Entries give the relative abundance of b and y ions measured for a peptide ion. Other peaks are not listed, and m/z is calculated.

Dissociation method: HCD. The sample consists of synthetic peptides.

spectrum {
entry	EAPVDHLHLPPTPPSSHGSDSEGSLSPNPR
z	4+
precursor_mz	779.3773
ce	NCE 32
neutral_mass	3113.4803
ProductMz, Relative intensity [%], annotation
175.119, 6, y1+
201.087, 12, b2+
272.172, 12, y2+
450.222, 6, b8++
483.267, 35, y4+
570.299, 35, y5+
683.383, 12, y6+
701.663, 71, y21+++
762.378, 12, b7+
770.416, 18, y7+
827.437, 35, y8+
855.888, 18, y17++
899.437, 18, b8+
904.414, 100, y18++
956.480, 6, y9+
972.141, 12, y28+++
1003.464, 24, y20++
1012.521, 29, b9+
1043.512, 24, y10+
1051.990, 59, y21++
1245.571, 6, y12+
1302.592, 12, y13+
}

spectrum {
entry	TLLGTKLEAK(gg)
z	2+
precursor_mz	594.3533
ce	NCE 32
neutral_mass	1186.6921
ProductMz, Relative intensity [%], annotation
215.139, 99, b2+
261.156, 31, y1+
328.223, 7, b3+
332.193, 21, y2+
385.245, 2, b4+
461.235, 4, y3+
487.287, 13, y8++
543.830, 2, y9++
574.320, 9, y4+
614.387, 3, b6+
702.414, 13, y5+
727.471, 5, b7+
803.462, 29, y6+
856.514, 11, b8+
860.484, 81, y7+
927.551, 9, b9+
973.568, 100, y8+
1086.652, 2, y9+
}

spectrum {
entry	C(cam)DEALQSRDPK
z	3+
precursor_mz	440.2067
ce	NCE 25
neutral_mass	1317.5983
ProductMz, Relative intensity [%], annotation
147.113, 8, y1+
244.166, 100, y2+
276.065, 17, b2+
405.107, 15, b3+
422.238, 1, y7++
457.756, 3, y8++
476.145, 11, b4+
480.714, 1, b8++
522.278, 5, y9++
538.227, 59, b9++
579.791, 4, y10++
589.229, 3, b5+
602.326, 1, y5+
}

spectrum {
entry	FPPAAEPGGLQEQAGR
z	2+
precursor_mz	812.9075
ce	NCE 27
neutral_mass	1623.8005
ProductMz, Relative intensity [%], annotation
245.128, 21, b2+
303.178, 1, y3+
342.181, 3, b3+
413.218, 7, b4+
431.236, 2, y4+
484.255, 8, b5+
506.762, 3, y10++
613.298, 26, b6+
688.337, 1, y6+
690.847, 22, y14++
739.373, 100, y15++
858.443, 2, y8+
915.464, 3, y9+
1012.517, 71, y10+
1141.560, 13, y11+
1212.597, 10, y12+
1283.634, 6, y13+
1380.687, 70, y14+
}